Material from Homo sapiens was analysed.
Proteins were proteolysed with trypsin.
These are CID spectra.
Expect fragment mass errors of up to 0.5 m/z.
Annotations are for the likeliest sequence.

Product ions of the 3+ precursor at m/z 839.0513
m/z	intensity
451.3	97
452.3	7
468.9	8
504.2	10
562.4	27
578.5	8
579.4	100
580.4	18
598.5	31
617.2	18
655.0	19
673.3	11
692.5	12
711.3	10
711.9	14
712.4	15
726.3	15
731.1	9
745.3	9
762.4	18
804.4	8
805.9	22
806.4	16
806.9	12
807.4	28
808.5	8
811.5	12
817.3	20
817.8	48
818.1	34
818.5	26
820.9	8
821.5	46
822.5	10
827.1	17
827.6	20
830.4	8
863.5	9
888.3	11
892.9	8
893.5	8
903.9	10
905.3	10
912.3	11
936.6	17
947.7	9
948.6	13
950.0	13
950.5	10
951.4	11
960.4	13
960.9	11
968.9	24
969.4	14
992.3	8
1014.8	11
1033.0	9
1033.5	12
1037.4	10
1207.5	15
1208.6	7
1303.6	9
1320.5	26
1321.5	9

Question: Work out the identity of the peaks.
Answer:
- y2, 579.4
- y1, 451.3
- y7^2+, 598.5
- y4, 807.4
- y2-17, 562.4
- b12, 1320.5
- b17^2+, 968.9
- y11^2+, 805.9
- y8^2+, 655.0
- b5, 617.2
- y10^2+, 762.4
- y2 iso1, 580.4
- y5, 936.6
- b11, 1207.5
- y9^2+, 711.9
- y14^2+, 950.0
- y3, 692.5
- y15^2+, 1014.8
- b8-17, 888.3
- b16^2+, 912.3
- b8, 905.3
- b12 iso1, 1321.5
- b18^2+, 1033.0
- b9, 992.3
- y5^2+, 468.9
- y13^2+, 892.9
- y4 iso1, 808.5
- y1 iso1, 452.3
- b11 iso1, 1208.6

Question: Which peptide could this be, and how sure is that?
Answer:
  ENEDENSSSTNLC[Carbamidomethyl]VEDLQK[TMTpro] (99%)

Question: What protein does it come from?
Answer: Lymphoid-specific helicase (HELLS, Q9NRZ9), residues 157 to 175.